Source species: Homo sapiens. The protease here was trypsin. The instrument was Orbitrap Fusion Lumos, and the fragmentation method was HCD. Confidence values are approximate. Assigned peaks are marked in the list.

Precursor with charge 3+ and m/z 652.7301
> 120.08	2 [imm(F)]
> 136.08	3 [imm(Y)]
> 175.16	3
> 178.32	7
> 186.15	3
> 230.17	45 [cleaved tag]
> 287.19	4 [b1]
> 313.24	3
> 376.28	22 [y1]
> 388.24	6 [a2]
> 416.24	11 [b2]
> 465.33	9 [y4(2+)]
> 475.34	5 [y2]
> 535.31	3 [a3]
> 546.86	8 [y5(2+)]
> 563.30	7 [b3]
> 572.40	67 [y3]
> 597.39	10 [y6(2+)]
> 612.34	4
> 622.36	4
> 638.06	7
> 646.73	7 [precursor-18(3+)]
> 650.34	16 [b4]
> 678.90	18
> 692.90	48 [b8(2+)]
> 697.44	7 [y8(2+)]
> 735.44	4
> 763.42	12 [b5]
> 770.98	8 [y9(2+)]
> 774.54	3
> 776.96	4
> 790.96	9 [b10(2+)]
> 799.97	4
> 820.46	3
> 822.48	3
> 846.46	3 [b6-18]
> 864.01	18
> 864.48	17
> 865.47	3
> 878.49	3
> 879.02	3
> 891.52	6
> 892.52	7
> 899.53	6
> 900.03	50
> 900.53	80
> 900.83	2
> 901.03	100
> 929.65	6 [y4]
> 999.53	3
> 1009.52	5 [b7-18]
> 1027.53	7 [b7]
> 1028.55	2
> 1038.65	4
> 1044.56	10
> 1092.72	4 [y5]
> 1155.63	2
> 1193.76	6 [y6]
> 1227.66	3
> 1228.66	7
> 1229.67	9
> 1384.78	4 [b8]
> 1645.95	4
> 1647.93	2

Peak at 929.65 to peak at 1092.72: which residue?
Gap 163.07: tyrosine (Y), residue mass 163.06.

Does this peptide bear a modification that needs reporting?
Yes. To be listed: a TMT 6/10/11-plex tag on the N-terminus, a TMT 6/10/11-plex tag on K8 and a TMT 6/10/11-plex tag on K11.

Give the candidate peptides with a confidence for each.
{"(tmt)-GEFSITYK(tmt)PVK(tmt)": 0.99}

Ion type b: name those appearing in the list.
b1, b2, b3, b4, b5, b7, b8 and b10.

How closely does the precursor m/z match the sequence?
Using the theoretical m/z of 652.7306, one obtains an error of -0.8 ppm.